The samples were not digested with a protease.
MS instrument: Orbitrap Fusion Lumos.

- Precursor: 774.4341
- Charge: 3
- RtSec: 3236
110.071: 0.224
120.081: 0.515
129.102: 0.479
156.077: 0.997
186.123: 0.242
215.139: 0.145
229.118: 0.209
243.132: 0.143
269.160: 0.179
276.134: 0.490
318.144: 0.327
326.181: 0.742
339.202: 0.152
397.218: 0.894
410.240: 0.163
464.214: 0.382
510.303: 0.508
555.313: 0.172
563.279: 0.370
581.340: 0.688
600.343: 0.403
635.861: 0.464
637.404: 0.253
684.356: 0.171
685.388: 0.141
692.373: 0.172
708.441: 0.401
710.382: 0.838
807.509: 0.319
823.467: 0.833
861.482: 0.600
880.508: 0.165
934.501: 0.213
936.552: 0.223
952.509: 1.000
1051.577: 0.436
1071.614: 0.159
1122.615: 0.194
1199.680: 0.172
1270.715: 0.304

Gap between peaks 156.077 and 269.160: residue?
The two peaks differ by 113.083; this matches leucine or isoleucine (L/I), residue mass 113.084.

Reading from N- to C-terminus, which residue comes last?
That is histidine (H).

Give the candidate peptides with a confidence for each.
{"STFQVGKLPLGAAVEIEAIAGLH": 0.99}

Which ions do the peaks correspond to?
imm(H)	110.071
imm(F)	120.081
y1	156.077
internal GK	186.123
internal EI-CO	215.139
internal VE	229.118
internal EI	243.132
y2	269.160
internal FQ	276.134
b3-H2O	318.144
y3	326.181
internal PLGA	339.202
y4	397.218
internal PLGAA	410.240
b4	464.214
y5	510.303
b5	563.279
y6	581.340
b12 2+	600.343
b13 2+	635.861
b14 2+	685.388
y7-H2O	692.373
y7	710.382
y8	823.467
b8	861.482
y9-H2O	934.501
y9	952.509
y10	1051.577
b10	1071.614
y11	1122.615
b12	1199.680
b13	1270.715

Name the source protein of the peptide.
Uncharacterized protein LOC103515295 (LOC103515295, A0A3Q0J5X8), residues 44 to 66.

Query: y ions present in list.
y1, y2, y3, y4, y5, y6, y7, y8, y9, y10 and y11.